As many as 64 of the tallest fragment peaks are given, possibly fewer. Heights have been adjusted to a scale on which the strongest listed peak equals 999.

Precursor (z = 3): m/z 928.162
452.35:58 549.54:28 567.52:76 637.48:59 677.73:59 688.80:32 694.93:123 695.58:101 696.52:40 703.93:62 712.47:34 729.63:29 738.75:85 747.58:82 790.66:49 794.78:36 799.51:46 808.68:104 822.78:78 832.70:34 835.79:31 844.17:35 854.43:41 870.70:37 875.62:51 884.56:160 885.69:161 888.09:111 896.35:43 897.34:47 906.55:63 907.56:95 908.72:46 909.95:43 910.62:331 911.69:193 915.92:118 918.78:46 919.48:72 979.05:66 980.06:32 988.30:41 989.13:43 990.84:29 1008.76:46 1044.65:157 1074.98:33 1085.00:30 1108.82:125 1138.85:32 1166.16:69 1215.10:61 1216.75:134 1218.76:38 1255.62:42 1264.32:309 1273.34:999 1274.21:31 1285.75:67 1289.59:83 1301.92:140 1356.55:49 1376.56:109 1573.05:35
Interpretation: AEIGVIEGDK[Label:13C(6)]EAASPGLMTVLQDTLGR[Label:13C(6)], 99%
Mods: a heavy SILAC label on K10 and a heavy SILAC label on R27 | Chemical formula: C106[13C]12H200N32O42S | Calculated monoisotopic mass: 2781.4621 Da | Matched intensity: 61% | Bonds covered: 16 of 26
Labelled peaks:
| m/z | ion |
|---|---|
| 567.52 | y5 |
| 694.93 | y13-H2O^2 |
| 695.58 | y6 |
| 696.52 | y6 isotope |
| 703.93 | y13^2 |
| 712.47 | b7 |
| 738.75 | y14-H2O^2 |
| 747.58 | y14^2 |
| 808.68 | y7 |
| 822.78 | b17^2 |
| 884.56 | b9 |
| 888.09 | b18^2 |
| 907.56 | y8 |
| 908.72 | y8 isotope |
| 988.30 | b20^2 |
| 1008.76 | y9 |
| 1044.65 | b21^2 |
| 1108.82 | b22^2 |
| 1166.16 | b23^2 |
| 1216.75 | b24^2 |
| 1218.76 | b12 |
| 1264.32 | b25-H2O^2 |
| 1273.34 | b25^2 |
| 1289.59 | b13 |
| 1301.92 | b26^2 |
| 1356.55 | y26^2 |
| 1376.56 | b14 |

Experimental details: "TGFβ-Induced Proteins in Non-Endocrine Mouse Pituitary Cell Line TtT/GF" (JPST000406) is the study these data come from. The origin of the sample is Mus musculus. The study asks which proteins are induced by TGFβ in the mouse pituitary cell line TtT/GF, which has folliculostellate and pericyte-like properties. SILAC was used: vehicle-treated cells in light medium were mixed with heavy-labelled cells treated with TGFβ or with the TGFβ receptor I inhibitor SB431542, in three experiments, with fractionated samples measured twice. Experimental condition: strain: TtT/GF; material: cultured cells; silac mix: vehicle (light) and TGFβ (heavy); fraction: fraction 2. Enzyme used for proteolysis: trypsin. The experiment used LTQ Orbitrap as its mass spectrometer. Fragment tolerance: 0.5 m/z.